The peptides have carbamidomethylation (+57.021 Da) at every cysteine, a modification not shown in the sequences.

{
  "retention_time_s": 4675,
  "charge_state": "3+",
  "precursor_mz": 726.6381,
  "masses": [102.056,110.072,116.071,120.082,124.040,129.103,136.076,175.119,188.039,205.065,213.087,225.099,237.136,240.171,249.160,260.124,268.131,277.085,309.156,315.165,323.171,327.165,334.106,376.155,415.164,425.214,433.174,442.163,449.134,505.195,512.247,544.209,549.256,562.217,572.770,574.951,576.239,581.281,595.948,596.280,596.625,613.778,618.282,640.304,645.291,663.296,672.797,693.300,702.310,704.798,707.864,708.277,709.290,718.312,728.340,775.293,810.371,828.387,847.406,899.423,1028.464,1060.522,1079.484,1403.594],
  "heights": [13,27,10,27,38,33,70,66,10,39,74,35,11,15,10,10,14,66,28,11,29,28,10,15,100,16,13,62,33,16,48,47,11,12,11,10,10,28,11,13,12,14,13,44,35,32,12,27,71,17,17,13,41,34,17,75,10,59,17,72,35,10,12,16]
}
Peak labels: 175.119 [y(1)], 425.214 [y(3)], 512.247 [y(4)], 640.304 [y(5)], 828.387 [y(7)], 899.423 [y(8)], 1028.464 [y(9)], 1403.594 [y(12)], 702.310 [y(12)^2], 205.065 [b(2)], 334.106 [b(3)], 449.134 [b(4)], 775.293 [b(7)], 810.371 [y(7)-18], 693.300 [y(12)-18^2], 260.124 [internal-ATS], 309.156 [internal-PTQ-18], 327.165 [internal-PTQ], 505.195 [internal-PDYE], 102.056 [Imm-E], 136.076 [Imm-Y]
Sequences that fit:
- GM(+15.99)EDPTQPDYEATSQSYSR [0.99]
Calculated mass: 2176.8855 Da
Error: +3.2 ppm
Explained intensity: 43%
Bonds covered: 11 of 18
From protein: Hydroxyproline dehydrogenase (PRODH2, Q9UF12)
Protein's organism: Homo sapiens
Observed mass: 2176.892 Da

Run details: This one is from Homo sapiens. The sample: method: Q Exactive, LC-MS/MS. The data were collected using HCD fragmentation.